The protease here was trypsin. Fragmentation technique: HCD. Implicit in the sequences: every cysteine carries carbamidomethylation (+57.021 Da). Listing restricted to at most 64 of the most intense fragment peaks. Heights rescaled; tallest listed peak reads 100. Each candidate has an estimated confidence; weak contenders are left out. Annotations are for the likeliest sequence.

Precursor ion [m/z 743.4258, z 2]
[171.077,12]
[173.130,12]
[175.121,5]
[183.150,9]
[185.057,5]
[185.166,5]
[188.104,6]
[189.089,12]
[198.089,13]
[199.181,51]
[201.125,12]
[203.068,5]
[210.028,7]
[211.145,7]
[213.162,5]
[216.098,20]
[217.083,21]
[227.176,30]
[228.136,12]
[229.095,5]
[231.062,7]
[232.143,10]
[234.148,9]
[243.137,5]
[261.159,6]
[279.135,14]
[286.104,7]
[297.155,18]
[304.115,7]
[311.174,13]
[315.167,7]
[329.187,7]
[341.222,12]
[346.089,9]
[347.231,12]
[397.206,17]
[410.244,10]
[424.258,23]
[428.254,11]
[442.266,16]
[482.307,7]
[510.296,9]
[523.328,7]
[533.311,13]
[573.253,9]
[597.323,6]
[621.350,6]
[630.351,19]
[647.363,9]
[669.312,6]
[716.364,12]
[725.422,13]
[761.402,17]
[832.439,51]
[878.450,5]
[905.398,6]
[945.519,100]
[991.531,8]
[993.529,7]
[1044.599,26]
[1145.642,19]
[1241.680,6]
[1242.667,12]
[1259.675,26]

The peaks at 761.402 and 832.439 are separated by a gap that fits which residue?
The step is 71.037; alanine (A) has residue mass 71.037 and matches it.

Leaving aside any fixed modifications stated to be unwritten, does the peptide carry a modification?
No, none to report.

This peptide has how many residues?
13 amino acid residues.

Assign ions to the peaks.
945.52	y8
199.18	a2
832.44	y7
227.18	b2
1044.60	y9
1259.68	y11
424.26	b4-H2O
216.10	internal NT
630.35	y11(2+)
1145.64	y10
297.16	internal NTV-H2O
761.40	y6
442.27	b4
198.09	internal NT-H2O
533.31	y4
201.13	internal TV
173.13	internal TV-CO
228.14	internal IN
341.22	b3
1242.67	y11-NH3
428.25	internal INTV
647.36	y5
523.33	b5-H2O
315.17	internal NTV
621.35	y11-H2O(2+)
1241.68	y11-H2O
188.10	internal NT-CO
185.17	internal VI-CO
213.16	internal VI
229.10	internal NN

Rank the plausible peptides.
IINTVIANNCIIK
Assignment confidence: 99%
Could also be: none in contention

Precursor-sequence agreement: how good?
From the calculated m/z, 743.4265, an error of -1.0 ppm follows.

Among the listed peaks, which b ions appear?
b2, b3 and b4.